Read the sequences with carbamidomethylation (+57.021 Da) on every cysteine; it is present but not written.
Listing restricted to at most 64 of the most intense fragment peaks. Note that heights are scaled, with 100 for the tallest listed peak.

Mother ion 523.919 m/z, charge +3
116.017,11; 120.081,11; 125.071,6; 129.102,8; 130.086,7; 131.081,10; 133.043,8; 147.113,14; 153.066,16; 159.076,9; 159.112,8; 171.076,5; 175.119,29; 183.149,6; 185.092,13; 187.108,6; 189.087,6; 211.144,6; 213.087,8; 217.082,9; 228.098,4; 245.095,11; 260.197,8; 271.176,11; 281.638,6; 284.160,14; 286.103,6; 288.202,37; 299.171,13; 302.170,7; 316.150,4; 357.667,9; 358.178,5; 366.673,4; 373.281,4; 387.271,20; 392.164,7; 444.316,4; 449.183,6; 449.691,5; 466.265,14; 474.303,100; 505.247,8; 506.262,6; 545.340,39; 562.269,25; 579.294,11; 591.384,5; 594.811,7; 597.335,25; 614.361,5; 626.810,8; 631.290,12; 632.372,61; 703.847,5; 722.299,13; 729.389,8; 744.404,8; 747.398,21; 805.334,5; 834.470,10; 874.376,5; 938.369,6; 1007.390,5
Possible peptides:
#1 LPM[+15.9949]FGCTDSASVLR 98%
Mods: oxidation on M3
Theoretical neutral mass: 1568.7327 Da
Explained intensity: 64%
Cleavages seen: 12 of 13
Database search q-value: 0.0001
Assignments:
116.017,11 (?); 120.081,11 (F immonium); 125.071,6 (?); 129.102,8 (?); 130.086,7 (?); 131.081,10 (internal-SA-CO); 133.043,8 (C(cam) immonium); 147.113,14 (?); 153.066,16 (?); 159.076,9 (internal-SA); 159.112,8 (internal-SV-CO); 171.076,5 (?); 175.119,29 (y1+); 183.149,6 (a2+); 185.092,13 (?); 187.108,6 (internal-SV); 189.087,6 (internal-TD-CO); 211.144,6 (b2+); 213.087,8 (?); 217.082,9 (internal-TD); 228.098,4 (?); 245.095,11 (internal-PM[+15.9949]); 260.197,8 (?); 271.176,11 (y2-NH3+); 281.638,6 (?); 284.160,14 (?); 286.103,6 (?); 288.202,37 (y2+); 299.171,13 (?); 302.170,7 (?); 316.150,4 (?); 357.667,9 (?); 358.178,5 (b3+); 366.673,4 (?); 373.281,4 (?); 387.271,20 (y3+); 392.164,7 (internal-PM[+15.9949]F); 444.316,4 (?); 449.183,6 (internal-PM[+15.9949]FG); 449.691,5 (?); 466.265,14 (?); 474.303,100 (y4+); 505.247,8 (b4+); 506.262,6 (?); 545.340,39 (y5+); 562.269,25 (b5+); 579.294,11 (?); 591.384,5 (?); 594.811,7 (?); 597.335,25 (?); 614.361,5 (y6-H2O+); 626.810,8 (?); 631.290,12 (?); 632.372,61 (y6+); 703.847,5 (?); 722.299,13 (b6+); 729.389,8 (y7-H2O+); 744.404,8 (?); 747.398,21 (y7+); 805.334,5 (b7-H2O+); 834.470,10 (?); 874.376,5 (b8-CH4SO+); 938.369,6 (b8+); 1007.390,5 (b9-H2O+)

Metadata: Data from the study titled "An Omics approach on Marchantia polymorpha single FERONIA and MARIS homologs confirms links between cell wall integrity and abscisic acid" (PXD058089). The origin of the sample is Marchantia polymorpha. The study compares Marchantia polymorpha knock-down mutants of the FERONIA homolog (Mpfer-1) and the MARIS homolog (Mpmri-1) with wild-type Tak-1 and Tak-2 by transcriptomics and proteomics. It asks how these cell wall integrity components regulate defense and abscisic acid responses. The sample: run type: fraction series; material: thallus with rhizoids; pooled conditions: Tak-1, Tak-2, Mpfer-1, Mpmri-1; extract: strong cation exchange fractionation; fraction: SCX fraction 7. The digestion used trypsin. Note that the data were acquired on Q Exactive Plus with HCD fragmentation.